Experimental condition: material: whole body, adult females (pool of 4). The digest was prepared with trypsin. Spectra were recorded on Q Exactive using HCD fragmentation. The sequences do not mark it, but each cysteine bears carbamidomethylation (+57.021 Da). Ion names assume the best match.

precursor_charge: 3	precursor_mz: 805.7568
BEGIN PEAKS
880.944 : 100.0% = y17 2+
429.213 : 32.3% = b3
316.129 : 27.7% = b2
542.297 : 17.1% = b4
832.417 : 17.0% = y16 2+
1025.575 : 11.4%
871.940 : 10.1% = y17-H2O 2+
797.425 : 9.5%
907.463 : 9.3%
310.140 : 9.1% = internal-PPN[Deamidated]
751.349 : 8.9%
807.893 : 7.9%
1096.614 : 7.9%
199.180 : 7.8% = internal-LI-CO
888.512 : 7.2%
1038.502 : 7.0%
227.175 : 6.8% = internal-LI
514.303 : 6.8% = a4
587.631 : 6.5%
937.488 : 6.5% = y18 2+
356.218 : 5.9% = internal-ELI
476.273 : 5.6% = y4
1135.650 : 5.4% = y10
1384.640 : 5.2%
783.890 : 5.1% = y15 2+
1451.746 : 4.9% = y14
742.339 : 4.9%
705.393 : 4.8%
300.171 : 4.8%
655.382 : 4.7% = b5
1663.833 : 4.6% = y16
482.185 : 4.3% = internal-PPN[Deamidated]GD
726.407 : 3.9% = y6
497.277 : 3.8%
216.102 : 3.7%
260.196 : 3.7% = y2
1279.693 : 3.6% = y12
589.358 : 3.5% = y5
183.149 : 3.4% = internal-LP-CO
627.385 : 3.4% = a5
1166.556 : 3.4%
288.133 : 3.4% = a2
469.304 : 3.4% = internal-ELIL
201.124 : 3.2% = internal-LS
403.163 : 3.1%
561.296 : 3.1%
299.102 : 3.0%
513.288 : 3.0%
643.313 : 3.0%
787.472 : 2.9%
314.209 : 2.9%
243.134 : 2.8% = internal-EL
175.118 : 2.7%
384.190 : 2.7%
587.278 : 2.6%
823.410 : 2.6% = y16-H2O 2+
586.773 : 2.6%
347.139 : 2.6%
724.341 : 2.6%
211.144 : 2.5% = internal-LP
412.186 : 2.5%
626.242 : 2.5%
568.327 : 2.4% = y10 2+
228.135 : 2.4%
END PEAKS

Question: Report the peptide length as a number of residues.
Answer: Peptide length = 22 residues.

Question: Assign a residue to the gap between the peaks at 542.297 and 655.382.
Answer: Peak-to-peak difference 113.085; matches leucine or isoleucine (L/I), residue mass 113.084.

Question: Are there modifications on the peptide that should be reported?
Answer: Yes. On the peptide: deamidation on N8.

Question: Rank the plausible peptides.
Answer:
- WELILPPN[Deamidated]GDGSPAIQHLSEIK | very strong, 98%

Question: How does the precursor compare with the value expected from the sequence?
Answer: Calculated m/z 805.7567 implies an error of +0.2 ppm.

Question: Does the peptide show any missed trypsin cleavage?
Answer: None present.

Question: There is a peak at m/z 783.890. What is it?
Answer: m/z 783.890 = y15 2+; the last 15 residues (NGDGSPAIQHLSEIK), charge 2+.

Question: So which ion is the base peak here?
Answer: The ion y17 2+ accounts for m/z 880.944: the last 17 residues (PPNGDGSPAIQHLSEIK), charge 2+.